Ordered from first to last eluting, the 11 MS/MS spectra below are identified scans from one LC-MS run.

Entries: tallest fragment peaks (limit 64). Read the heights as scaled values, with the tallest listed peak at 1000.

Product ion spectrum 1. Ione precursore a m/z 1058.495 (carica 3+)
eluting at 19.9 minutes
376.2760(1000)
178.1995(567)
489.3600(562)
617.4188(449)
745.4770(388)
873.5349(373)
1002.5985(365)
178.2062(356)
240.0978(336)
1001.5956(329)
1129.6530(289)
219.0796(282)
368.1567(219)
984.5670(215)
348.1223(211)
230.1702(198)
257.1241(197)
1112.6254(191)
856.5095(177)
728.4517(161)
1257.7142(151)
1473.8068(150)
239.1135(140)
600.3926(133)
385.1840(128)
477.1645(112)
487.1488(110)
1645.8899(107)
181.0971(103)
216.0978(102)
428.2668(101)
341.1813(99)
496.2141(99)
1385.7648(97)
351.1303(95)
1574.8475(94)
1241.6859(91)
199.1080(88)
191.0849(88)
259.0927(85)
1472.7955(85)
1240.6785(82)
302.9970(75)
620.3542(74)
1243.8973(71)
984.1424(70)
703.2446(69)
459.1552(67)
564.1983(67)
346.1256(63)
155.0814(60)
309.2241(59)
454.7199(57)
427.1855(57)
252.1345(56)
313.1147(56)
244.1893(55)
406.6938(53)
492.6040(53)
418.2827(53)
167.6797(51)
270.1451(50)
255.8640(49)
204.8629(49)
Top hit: M(+15.99)AEESSSSSSSSSPTAATSQQQQQQQLK(+229.16)
Match confidence: very high
Mods: oxidation on M1 and a TMT 6/10/11-plex tag on K28
Calculated mass: 3172.4629 Da
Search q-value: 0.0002
Assignments: 155.0814 b2-64 | 181.0971 int(PT-18) | 191.0849 a2 | 199.1080 int(PT) | 216.0978 int(SQ) | 219.0796 b2 | 230.1702 cleaved tag | 252.1345 int(PTA-18) | 257.1241 int(QQ) | 259.0927 int(EE) | 270.1451 int(PTA) | 341.1813 int(PTAA) | 346.1256 int(EES) | 348.1223 b3 | 376.2760 y1 | 385.1840 int(QQQ) | 459.1552 b4-18 | 477.1645 b4 | 489.3600 y2 | 564.1983 b5 | 600.3926 y3-17 | 617.4188 y3 | 728.4517 y4-17 | 745.4770 y4 | 856.5095 y5-17 | 873.5349 y5 | 984.5670 y6-17 | 1001.5956 y6 | 1002.5985 y6 M+1 | 1112.6254 y7-17 | 1129.6530 y7 | 1240.6785 y8-17 | 1241.6859 y8-17 M+1 | 1257.7142 y8 | 1385.7648 y9 | 1472.7955 y10 | 1473.8068 y10 M+1

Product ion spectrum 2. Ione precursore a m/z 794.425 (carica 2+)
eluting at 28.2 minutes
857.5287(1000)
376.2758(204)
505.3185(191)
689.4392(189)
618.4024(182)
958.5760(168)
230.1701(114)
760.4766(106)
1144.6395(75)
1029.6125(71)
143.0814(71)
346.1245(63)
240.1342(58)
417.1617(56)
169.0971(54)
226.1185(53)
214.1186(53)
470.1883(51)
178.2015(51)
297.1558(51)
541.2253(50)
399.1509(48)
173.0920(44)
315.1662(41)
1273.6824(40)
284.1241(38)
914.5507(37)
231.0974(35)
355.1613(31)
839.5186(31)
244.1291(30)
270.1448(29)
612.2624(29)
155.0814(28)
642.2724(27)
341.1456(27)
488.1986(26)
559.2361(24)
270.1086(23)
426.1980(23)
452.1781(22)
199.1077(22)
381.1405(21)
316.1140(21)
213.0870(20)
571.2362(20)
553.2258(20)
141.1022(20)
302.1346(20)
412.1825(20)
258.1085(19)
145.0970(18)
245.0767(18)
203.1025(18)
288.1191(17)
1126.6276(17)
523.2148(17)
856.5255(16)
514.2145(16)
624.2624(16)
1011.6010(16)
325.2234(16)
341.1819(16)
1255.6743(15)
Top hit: AAATEDATPAALEK(+229.16)
Match confidence: very high
Mods: a TMT 6/10/11-plex tag on K14
Calculated mass: 1586.8355 Da
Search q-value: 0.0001
Assignments: 141.1022 int(PA-28) | 143.0814 b2 | 145.0970 int(AT-28) | 155.0814 int(AT-18) | 169.0971 int(PA) | 173.0920 int(AT) | 199.1077 int(TP) | 203.1025 int(TE-28) | 213.0870 int(TE-18) | 214.1186 b3 | 226.1185 int(AAT-18) | 230.1701 cleaved tag | 231.0974 int(TE) | 240.1342 int(PAA) | 244.1291 int(AAT) | 245.0767 int(ED) | 270.1086 int(DAT-18) | 270.1448 int(ATP) | 284.1241 int(ATE-18) | 288.1191 int(DAT) | 297.1558 b4-18 | 302.1346 int(ATE) | 315.1662 b4 | 316.1140 int(EDA) | 341.1819 int(ATPA) | 346.1245 int(TED) | 376.2758 y1 | 417.1617 int(ATED) | 426.1980 b5-18 | 505.3185 y2 | 541.2253 b6-18 | 559.2361 b6 | 612.2624 b7-18 | 618.4024 y3 | 689.4392 y4 | 760.4766 y5 | 839.5186 y6-18 | 857.5287 y6 | 958.5760 y7 | 1011.6010 y8-18 | 1029.6125 y8 | 1126.6276 y9-18 | 1144.6395 y9 | 1255.6743 y10-18 | 1273.6824 y10

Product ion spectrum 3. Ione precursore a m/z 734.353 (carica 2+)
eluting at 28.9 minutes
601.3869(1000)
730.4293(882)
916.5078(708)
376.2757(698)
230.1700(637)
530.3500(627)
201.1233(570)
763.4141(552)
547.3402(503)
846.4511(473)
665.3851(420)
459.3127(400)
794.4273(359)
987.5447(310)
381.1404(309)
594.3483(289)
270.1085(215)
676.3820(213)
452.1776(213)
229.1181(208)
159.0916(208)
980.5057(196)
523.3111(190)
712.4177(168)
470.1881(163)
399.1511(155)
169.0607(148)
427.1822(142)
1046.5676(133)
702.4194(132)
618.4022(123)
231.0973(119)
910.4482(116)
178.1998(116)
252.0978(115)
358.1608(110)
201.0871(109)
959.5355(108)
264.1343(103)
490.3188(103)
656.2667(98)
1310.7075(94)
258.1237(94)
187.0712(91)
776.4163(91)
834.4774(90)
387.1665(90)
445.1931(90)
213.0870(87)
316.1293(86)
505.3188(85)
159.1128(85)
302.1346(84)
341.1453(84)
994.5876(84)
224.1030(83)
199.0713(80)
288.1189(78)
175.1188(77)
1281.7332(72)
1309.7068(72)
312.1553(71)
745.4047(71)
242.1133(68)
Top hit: EGTEAWEAAM(+15.99)K(+229.16)
Match confidence: very high
Mods: oxidation on M10 and a TMT 6/10/11-plex tag on K11
Calculated mass: 1466.6914 Da
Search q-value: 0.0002
Assignments: 159.0916 immonium W | 169.0607 b2-18 | 187.0712 b2 | 230.1700 cleaved tag | 270.1085 b3-18 | 288.1189 b3 | 302.1346 int(TEA) | 376.2757 y1 | 387.1665 int(EAW) | 399.1511 b4-18 | 459.3127 y2-64 | 470.1881 b5-18 | 523.3111 y2 | 530.3500 y3-64 | 594.3483 y3 | 601.3869 y4-64 | 656.2667 b6-18 | 665.3851 y4 | 730.4293 y5-64 | 776.4163 y5-18 | 794.4273 y5 | 916.5078 y6-64 | 980.5057 y6 | 987.5447 y7-64

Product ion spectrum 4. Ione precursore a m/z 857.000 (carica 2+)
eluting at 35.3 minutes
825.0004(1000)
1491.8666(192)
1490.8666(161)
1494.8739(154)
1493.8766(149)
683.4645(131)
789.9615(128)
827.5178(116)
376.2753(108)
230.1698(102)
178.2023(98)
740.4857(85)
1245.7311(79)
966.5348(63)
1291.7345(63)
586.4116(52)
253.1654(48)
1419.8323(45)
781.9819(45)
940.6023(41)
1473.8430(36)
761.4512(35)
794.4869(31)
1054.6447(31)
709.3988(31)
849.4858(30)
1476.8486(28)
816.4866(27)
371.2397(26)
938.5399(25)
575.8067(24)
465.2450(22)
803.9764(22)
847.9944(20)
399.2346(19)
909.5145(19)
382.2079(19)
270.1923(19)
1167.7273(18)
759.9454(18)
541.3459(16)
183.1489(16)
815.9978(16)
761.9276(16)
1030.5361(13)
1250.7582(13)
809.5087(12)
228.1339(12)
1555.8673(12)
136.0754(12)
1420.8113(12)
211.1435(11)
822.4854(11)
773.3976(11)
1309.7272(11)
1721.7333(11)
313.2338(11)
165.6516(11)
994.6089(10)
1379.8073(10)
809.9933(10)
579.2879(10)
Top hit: LREM(+15.99)LNISGPPLK(+229.16)
Match confidence: very high
Mods: oxidation on M4 and a TMT 6/10/11-plex tag on K13
Calculated mass: 1711.9858 Da
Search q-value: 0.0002
Assignments: 230.1698 cleaved tag | 253.1654 b2-17 | 270.1923 b2 | 371.2397 a3 | 376.2753 y1 | 382.2079 b3-17 | 399.2346 b3 | 586.4116 y3 | 683.4645 y4 | 709.3988 b6-64 | 740.4857 y5 | 773.3976 b6 | 809.5087 y6-18 | 822.4854 b7-64 | 825.0004 prec-64^2 | 827.5178 y6 | 847.9944 prec-18^2 | 909.5145 b8-64 | 940.6023 y7 | 966.5348 b9-64 | 1030.5361 b9 | 1054.6447 y8 | 1167.7273 y9 | 1250.7582 y10-64 | 1379.8073 y11-64

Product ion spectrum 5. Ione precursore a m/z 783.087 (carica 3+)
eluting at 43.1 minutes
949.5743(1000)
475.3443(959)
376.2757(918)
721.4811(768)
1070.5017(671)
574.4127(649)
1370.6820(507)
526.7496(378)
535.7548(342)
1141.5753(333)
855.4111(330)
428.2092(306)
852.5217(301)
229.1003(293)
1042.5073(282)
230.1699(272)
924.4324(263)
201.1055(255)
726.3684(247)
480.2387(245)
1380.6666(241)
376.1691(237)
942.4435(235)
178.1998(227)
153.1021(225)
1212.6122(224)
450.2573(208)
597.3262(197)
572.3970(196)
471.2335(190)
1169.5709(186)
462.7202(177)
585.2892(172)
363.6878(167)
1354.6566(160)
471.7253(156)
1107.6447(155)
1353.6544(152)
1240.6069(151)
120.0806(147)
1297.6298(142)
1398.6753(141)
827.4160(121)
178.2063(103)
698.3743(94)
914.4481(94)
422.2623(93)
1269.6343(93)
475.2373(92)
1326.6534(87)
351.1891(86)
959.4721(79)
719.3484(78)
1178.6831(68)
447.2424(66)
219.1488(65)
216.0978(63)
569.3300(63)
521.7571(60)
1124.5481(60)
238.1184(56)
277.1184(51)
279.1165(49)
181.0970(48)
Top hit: RGHVFEESQVAGTPMFVVK(+229.16)
Match confidence: very high
Mods: a TMT 6/10/11-plex tag on K19
Calculated mass: 2346.2357 Da
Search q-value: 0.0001
Assignments: 120.0806 immonium F | 201.1055 int(PM-28) | 216.0978 int(SQ) | 229.1003 int(PM) | 230.1699 cleaved tag | 277.1184 int(FE) | 279.1165 int(MF) | 351.1891 b3 | 363.6878 b6^2 | 376.1691 int(PMF) | 376.2757 y1 | 422.2623 a4 | 428.2092 b7^2 | 450.2573 b4 | 462.7202 b8-18^2 | 471.7253 b8^2 | 475.2373 int(PMFV) | 475.3443 y2 | 526.7496 b9-18^2 | 535.7548 b9^2 | 569.3300 a5 | 574.4127 y3 | 585.2892 b10^2 | 597.3262 b5 | 698.3743 a6 | 721.4811 y4 | 726.3684 b6 | 827.4160 a7 | 852.5217 y5 | 855.4111 b7 | 914.4481 a8 | 924.4324 b8-18 | 942.4435 b8 | 949.5743 y6 | 1042.5073 a9 | 1070.5017 b9 | 1107.6447 y8 | 1141.5753 a10 | 1169.5709 b10 | 1178.6831 y9 | 1212.6122 a11 | 1240.6069 b11 | 1269.6343 a12 | 1297.6298 b12 | 1370.6820 a13 | 1380.6666 b13-18 | 1398.6753 b13

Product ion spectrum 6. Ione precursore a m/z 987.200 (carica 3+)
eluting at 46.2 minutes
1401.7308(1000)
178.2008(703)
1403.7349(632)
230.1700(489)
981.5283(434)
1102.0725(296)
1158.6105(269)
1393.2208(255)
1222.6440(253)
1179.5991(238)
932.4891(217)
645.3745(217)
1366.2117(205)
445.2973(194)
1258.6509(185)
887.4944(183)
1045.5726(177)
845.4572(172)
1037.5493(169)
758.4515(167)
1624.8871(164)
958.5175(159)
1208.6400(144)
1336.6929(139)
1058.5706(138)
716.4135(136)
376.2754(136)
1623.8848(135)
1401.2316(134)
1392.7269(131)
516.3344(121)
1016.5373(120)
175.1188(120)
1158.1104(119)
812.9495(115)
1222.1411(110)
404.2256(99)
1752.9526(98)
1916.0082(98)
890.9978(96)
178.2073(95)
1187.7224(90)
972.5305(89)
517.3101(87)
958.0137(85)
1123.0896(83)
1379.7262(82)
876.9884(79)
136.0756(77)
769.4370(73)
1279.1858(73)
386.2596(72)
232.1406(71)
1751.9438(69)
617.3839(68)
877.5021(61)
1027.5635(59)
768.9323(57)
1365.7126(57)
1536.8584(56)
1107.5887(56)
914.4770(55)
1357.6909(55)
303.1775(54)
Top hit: SK(+229.16)AEAESLYQSK(+229.16)YEELQITAGR
Match confidence: very high
Mods: a TMT 6/10/11-plex tag on K2 and a TMT 6/10/11-plex tag on K12
Calculated mass: 2958.5704 Da
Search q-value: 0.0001
Assignments: 136.0756 immonium Y | 175.1188 y1 | 230.1700 cleaved tag | 232.1406 y2 | 303.1775 y3 | 404.2256 y4 | 445.2973 b2 | 516.3344 b3 | 517.3101 y5 | 617.3839 a4 | 645.3745 b4 | 716.4135 b5 | 758.4515 y7 | 768.9323 y11^2 | 769.4370 y11^2 M+1 | 845.4572 b6 | 887.4944 y8 | 890.9978 b12^2 | 914.4770 b7-18 | 932.4891 b7 | 958.0137 y14^2 | 958.5175 y14^2 M+1 | 972.5305 b13^2 | 981.5283 prec-17^3 | 1016.5373 y9 | 1027.5635 b8-18 | 1045.5726 b8 | 1158.1104 b16^2 | 1158.6105 b16^2 M+1 | 1179.5991 y10 | 1208.6400 b9 | 1222.1411 b17^2 | 1222.6440 b17^2 M+1 | 1336.6929 b10 | 1536.8584 y11 | 1623.8848 y12 | 1624.8871 y12 M+1 | 1751.9438 y13 | 1752.9526 y13 M+1

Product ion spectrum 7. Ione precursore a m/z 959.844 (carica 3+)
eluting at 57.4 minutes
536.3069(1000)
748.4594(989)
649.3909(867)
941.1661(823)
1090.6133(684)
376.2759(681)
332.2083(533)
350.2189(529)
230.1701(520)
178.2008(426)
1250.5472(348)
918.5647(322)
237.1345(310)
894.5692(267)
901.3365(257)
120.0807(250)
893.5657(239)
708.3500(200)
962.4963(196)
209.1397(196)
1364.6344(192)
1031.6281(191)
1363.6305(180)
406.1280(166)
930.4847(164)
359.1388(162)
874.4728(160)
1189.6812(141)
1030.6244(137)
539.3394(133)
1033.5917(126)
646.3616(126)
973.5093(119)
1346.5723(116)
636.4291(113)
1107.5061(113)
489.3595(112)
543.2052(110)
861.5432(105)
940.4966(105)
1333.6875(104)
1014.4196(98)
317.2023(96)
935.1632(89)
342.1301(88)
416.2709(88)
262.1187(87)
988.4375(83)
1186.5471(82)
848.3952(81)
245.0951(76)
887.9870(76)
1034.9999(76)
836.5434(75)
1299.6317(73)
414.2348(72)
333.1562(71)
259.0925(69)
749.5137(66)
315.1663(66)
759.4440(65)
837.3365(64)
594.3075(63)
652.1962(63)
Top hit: (+229.16)-IPM(+15.99)NPNTDDLFNAVGDGIVLC(+57.02)K(+229.16)
Match confidence: high
Mods: a TMT 6/10/11-plex tag on the N-terminus, oxidation on M3, carbamidomethylation on C21 and a TMT 6/10/11-plex tag on K22
Calculated mass: 2876.4818 Da
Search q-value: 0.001
Assignments: 120.0807 immonium F | 230.1701 cleaved tag | 333.1562 int(FNA) | 359.1388 int(PM(+15.99)N) | 376.2759 y1 | 536.3069 y2 | 543.2052 int(PNTDD) | 649.3909 y3 | 748.4594 y4 | 861.5432 y5 | 918.5647 y6 | 1033.5917 y7 | 1090.6133 y8 | 1189.6812 y9

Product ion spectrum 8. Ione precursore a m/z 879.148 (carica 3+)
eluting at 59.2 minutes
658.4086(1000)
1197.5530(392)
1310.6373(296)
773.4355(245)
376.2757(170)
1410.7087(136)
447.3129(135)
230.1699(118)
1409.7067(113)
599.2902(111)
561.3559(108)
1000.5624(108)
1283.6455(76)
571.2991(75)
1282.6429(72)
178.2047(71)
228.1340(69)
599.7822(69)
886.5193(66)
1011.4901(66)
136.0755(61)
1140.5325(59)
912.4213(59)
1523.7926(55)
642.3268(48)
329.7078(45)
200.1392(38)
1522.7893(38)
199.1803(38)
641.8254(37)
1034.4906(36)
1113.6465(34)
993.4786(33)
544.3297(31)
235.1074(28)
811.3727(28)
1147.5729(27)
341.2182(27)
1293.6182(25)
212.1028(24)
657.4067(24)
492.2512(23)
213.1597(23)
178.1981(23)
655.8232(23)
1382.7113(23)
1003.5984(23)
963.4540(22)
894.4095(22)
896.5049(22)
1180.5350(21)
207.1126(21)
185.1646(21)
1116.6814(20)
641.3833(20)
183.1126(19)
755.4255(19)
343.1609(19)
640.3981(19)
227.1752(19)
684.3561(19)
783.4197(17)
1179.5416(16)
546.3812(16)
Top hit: YALNHPDTVEGLVLINIDPNAK(+229.16)
Match confidence: very high
Mods: a TMT 6/10/11-plex tag on K22
Calculated mass: 2634.4220 Da
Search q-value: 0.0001
Assignments: 136.0755 immonium Y | 185.1646 int(LV-28) | 199.1803 int(LI-28) | 200.1392 int(LN-28) | 207.1126 a2 | 212.1028 int(PN) | 213.1597 int(LV) | 227.1752 int(LI) | 228.1340 int(LN) | 230.1699 cleaved tag | 235.1074 b2 | 329.7078 y4^2 | 341.2182 int(LIN) | 343.1609 int(NID) | 376.2757 y1 | 447.3129 y2 | 544.3297 y3-17 | 561.3559 y3 | 571.2991 a5 | 599.2902 b5 | 640.3981 y4-18 | 641.3833 y4-17 | 655.8232 b12^2 | 658.4086 y4 | 755.4255 y5-18 | 773.4355 y5 | 811.3727 b7 | 886.5193 y6 | 894.4095 b8-18 | 912.4213 b8 | 993.4786 b9-18 | 1000.5624 y7 | 1011.4901 b9 | 1113.6465 y8 | 1140.5325 b10 | 1179.5416 b11-18 | 1180.5350 b11-17 | 1197.5530 b11 | 1282.6429 a12 | 1283.6455 a12 M+1 | 1293.6182 b12-17 | 1310.6373 b12 | 1409.7067 b13 | 1410.7087 b13 M+1 | 1522.7893 b14 | 1523.7926 b14 M+1

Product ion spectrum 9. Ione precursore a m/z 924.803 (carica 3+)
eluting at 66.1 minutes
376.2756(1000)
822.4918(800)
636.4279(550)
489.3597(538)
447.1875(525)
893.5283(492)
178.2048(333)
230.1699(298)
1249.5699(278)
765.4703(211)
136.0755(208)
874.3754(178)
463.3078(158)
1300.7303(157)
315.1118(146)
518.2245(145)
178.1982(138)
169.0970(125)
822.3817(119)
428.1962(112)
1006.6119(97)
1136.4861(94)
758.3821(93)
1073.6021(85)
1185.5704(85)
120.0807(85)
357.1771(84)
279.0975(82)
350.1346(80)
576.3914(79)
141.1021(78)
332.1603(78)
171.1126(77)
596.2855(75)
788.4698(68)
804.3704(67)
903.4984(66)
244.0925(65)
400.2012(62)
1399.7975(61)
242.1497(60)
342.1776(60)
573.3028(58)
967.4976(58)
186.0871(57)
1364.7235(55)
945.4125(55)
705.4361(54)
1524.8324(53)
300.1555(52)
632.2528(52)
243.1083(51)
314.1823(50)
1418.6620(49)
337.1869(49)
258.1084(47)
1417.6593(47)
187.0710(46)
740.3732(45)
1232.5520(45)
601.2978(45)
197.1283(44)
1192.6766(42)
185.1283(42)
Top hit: GQGVYLGM(+15.99)PGC(+57.02)LPAYDALAGEFIK(+229.16)
Match confidence: very high
Mods: oxidation on M8, carbamidomethylation on C11 and a TMT 6/10/11-plex tag on K24
Calculated mass: 2771.3866 Da
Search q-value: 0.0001
Assignments: 120.0807 immonium F | 136.0755 immonium Y | 141.1021 int(PA-28) | 169.0970 int(PA) | 171.1126 int(LG) | 185.1283 int(AL) | 186.0871 b2 | 187.0710 int(DA) | 230.1699 cleaved tag | 242.1497 int(LAG) | 243.1083 b3 | 258.1084 int(AGE) | 279.0975 int(YD) | 300.1555 int(DAL) | 314.1823 a4 | 315.1118 int(PGC(+57.02)) | 332.1603 int(PAY) | 342.1776 b4 | 350.1346 int(AYD) | 376.2756 y1 | 428.1962 int(PGC(+57.02)L) | 447.1875 int(PAYD) | 489.3597 y2 | 518.2245 int(PAYDA) | 596.2855 int(PGC(+57.02)LPA) | 601.2978 b6-17 | 636.4279 y3 | 758.3821 b8-64 | 765.4703 y4 | 804.3704 b8-18 | 822.3817 b8 | 822.4918 y5 | 893.5283 y6 | 967.4976 y16-17^2 | 1006.6119 y7 | 1136.4861 b11 | 1185.5704 b12-64 | 1192.6766 y9 | 1232.5520 b12-17 | 1249.5699 b12 | 1417.6593 b14 | 1418.6620 b14 M+1

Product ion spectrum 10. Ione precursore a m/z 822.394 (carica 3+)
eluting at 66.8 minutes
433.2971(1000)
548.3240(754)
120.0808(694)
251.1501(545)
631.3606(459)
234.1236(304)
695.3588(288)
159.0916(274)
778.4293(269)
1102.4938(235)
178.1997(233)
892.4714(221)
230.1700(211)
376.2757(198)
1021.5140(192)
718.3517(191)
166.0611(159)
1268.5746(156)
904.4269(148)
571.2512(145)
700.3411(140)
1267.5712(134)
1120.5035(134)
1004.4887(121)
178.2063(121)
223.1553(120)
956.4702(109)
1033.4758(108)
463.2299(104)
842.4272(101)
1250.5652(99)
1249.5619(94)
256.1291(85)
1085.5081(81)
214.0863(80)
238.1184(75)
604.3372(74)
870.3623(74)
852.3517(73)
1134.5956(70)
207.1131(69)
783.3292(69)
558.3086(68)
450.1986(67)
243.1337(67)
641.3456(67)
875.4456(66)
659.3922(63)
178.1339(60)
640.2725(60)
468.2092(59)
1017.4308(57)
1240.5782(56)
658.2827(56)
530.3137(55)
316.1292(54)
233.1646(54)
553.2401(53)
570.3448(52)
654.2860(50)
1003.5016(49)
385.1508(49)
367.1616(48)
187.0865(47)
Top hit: LHPDPGTWESFLENFM(+15.99)DGK(+229.16)
Match confidence: very high
Mods: oxidation on M16 and a TMT 6/10/11-plex tag on K19
Calculated mass: 2464.1572 Da
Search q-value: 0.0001
Assignments: 120.0808 immonium F | 159.0916 immonium W | 223.1553 a2 | 230.1700 cleaved tag | 238.1184 int(PGT-18) | 243.1337 int(LE) | 251.1501 b2 | 256.1291 int(PGT) | 316.1292 int(WE) | 367.1616 int(PDPG) | 376.2757 y1 | 433.2971 y2 | 463.2299 b4 | 468.2092 int(PDPGT) | 530.3137 y3-18 | 548.3240 y3 | 571.2512 int(PGTWE) | 631.3606 y4-64 | 654.2860 int(PDPGTW) | 658.2827 int(PGTWES) | 695.3588 y4 | 700.3411 b7-18 | 718.3517 b7 | 778.4293 y5-64 | 842.4272 y5 | 892.4714 y6-64 | 904.4269 b8 | 956.4702 y6 | 1021.5140 y7-64 | 1033.4758 b9 | 1085.5081 y7 | 1102.4938 b10-18 | 1120.5035 b10 | 1134.5956 y8-64 | 1249.5619 b11-18 | 1250.5652 b11-18 M+1 | 1267.5712 b11 | 1268.5746 b11 M+1

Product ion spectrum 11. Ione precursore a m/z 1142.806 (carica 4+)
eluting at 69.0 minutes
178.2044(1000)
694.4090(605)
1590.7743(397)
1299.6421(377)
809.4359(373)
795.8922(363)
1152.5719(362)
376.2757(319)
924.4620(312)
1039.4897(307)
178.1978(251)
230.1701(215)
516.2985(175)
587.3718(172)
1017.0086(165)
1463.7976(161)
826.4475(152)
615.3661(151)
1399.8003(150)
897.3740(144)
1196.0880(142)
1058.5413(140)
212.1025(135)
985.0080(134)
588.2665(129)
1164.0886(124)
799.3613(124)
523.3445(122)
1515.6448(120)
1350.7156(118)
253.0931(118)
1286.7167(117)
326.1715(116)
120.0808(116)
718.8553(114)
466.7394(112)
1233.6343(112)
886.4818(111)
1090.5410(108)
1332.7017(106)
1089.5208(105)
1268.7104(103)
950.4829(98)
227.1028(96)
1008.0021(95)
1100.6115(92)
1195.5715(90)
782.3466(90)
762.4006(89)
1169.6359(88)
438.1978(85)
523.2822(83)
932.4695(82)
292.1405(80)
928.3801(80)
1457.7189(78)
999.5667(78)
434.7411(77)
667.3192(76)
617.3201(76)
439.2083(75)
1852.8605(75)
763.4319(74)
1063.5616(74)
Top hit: (+229.16)-GTQVM(+15.99)TSLTSVLHDSTEFPNPEVFDPGHFLDDN(+0.98)GNFK(+229.16)
Match confidence: very high
Mods: a TMT 6/10/11-plex tag on the N-terminus, oxidation on M5, deamidation on N33 and a TMT 6/10/11-plex tag on K37
Calculated mass: 4567.1895 Da
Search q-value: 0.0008
Assignments: 120.0808 immonium F | 212.1025 int(PN) | 227.1028 int(PE) | 230.1701 cleaved tag | 253.0931 int(HD) | 292.1405 int(PGH) | 326.1715 int(PEV) | 376.2757 y1 | 438.1978 int(PNPE) | 439.2083 int(PGHF) | 516.2985 b3 | 523.3445 y2 | 587.3718 a4 | 588.2665 int(PEVFD) | 615.3661 b4 | 667.3192 int(PGHFLD) | 694.4090 y4 | 718.8553 y10^2 | 762.4006 b5 | 795.8922 y12^2 | 809.4359 y5 | 886.4818 b7-64 | 924.4620 y6 | 932.4695 b7-18 | 950.4829 b7 | 999.5667 b8-64 | 1008.0021 b17-18^2 | 1017.0086 b17^2 | 1039.4897 y7 | 1063.5616 b8 | 1089.5208 y17^2 | 1090.5410 b18^2 | 1100.6115 b9-64 | 1152.5719 y8 | 1196.0880 b20^2 | 1233.6343 b10-18 | 1286.7167 b11-64 | 1299.6421 y9 | 1332.7017 b11-18 | 1350.7156 b11 | 1399.8003 b12-64 | 1463.7976 b12 | 1590.7743 y12 | 1852.8605 y14

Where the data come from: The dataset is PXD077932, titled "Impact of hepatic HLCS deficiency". organism=Mus musculus. Digestion: trypsin. Fragment spectra were generated by HCD and measured on Orbitrap Fusion Lumos.